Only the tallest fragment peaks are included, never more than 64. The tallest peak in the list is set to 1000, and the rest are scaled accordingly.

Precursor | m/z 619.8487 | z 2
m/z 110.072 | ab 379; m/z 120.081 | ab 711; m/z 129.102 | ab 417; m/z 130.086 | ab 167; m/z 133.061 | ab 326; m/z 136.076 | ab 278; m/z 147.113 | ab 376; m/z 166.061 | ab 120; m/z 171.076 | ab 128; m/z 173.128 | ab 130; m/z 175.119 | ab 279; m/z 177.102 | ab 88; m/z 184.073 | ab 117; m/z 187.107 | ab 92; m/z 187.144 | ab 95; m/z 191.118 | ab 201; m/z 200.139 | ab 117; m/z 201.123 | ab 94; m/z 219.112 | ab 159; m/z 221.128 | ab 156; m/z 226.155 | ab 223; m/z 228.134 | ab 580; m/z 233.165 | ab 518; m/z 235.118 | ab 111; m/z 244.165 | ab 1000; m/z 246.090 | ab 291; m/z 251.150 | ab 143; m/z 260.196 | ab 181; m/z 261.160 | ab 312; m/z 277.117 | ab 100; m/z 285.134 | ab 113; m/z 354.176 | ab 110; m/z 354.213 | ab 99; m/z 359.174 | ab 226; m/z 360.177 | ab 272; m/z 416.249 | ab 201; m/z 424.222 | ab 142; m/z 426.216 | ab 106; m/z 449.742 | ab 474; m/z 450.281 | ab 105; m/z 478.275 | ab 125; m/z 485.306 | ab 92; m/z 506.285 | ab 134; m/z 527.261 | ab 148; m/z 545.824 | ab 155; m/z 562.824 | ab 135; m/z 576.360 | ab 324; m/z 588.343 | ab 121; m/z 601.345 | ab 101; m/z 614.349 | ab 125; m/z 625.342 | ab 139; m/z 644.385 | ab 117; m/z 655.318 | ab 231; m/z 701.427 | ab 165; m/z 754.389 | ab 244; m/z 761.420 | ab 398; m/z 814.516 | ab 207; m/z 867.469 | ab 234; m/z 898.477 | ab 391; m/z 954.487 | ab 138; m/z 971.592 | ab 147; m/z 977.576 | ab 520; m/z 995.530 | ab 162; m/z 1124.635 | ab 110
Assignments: 147.113 -> y1, 244.165 -> y2, 485.306 -> y4, 614.349 -> y5, 761.420 -> y6, 898.477 -> y7, 449.742 -> y7++, 506.285 -> y8++, 1124.635 -> y9, 562.824 -> y9++, 228.134 -> b3, 478.275 -> b5, 625.342 -> b6, 754.389 -> b7, 867.469 -> b8, 995.530 -> b9, 129.102 -> y1-H2O, 130.086 -> y1-NH3, 226.155 -> y2-H2O, 354.213 -> y3-H2O, 200.139 -> a3, 450.281 -> a5, 251.150 -> IH internal, 277.117 -> FE internal, 285.134 -> HF internal, 527.261 -> IHFE internal, 110.072 -> immonium H, 120.081 -> immonium F
Candidates:
1) GGIIHFEIQPK, confident, 99%
Bond coverage: 9 of 10; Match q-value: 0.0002; Taxon: Phaffia rhodozyma; Precursor neutral mass: 1237.683 Da

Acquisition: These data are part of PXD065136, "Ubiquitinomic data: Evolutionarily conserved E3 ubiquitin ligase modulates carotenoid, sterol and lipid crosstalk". Source organism: Phaffia rhodozyma. Sample conditions: strain: CBS 6938; material: cells; time: 12 h culture; extract: K-ε-GG ubiquitin remnant peptide enrichment. Peptides were produced with trypsin as the protease. Instrument: Q Exactive HF-X (fragmentation by HCD).